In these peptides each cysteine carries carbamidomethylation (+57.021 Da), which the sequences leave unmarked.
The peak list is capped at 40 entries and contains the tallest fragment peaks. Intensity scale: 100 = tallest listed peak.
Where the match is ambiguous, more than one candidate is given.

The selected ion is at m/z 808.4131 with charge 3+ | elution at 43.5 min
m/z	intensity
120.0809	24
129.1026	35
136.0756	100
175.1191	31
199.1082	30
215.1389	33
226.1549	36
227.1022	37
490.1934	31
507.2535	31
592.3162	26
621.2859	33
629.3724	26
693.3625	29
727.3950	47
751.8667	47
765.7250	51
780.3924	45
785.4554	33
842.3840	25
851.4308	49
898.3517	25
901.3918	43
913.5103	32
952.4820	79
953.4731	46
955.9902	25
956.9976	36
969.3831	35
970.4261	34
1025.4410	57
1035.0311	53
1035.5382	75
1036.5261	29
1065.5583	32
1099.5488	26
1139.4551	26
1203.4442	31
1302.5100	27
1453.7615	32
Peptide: AGPEGTSQEIPKYITASTFAQAR
Assignment confidence: 99%
Formula: C106H167N29O36 | Calculated mass: 2422.2129 Da | Error: +1.9 ppm | Cleavages seen: 12 of 22 | Protein: Ribonucleases P/MRP protein subunit POP1 (POP1, Q99575) | Organism: Homo sapiens | Measured neutral mass: 2422.217 Da | Order taken from the database: A1-G2, G5-T6, S7-I10, P11-Y13, F19-A22
Ion assignments: 136.0756 = imm Y; 952.4820 = y9; 1035.5382 = y19++ M+1; 1035.0311 = y19++; 765.7250 = y21+++; 851.4308 = y8; 727.3950 = y13++; 780.3924 = y7; 1065.5583 = y10; 1453.7615 = y13; 175.1191 = y1; 693.3625 = y6; 1099.5488 = y20++; 592.3162 = y5; 955.9902 = y17++; 120.0809 = imm F

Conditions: In terms of species, the sample is from Homo sapiens. Experimental condition: strain: HEK293T; medium: DMEM with 10% fetal calf serum and 2 mM glutamine; method: Q Exactive, HCD, label-free. The proteins underwent trypsin digestion. The spectra were recorded with HCD fragmentation.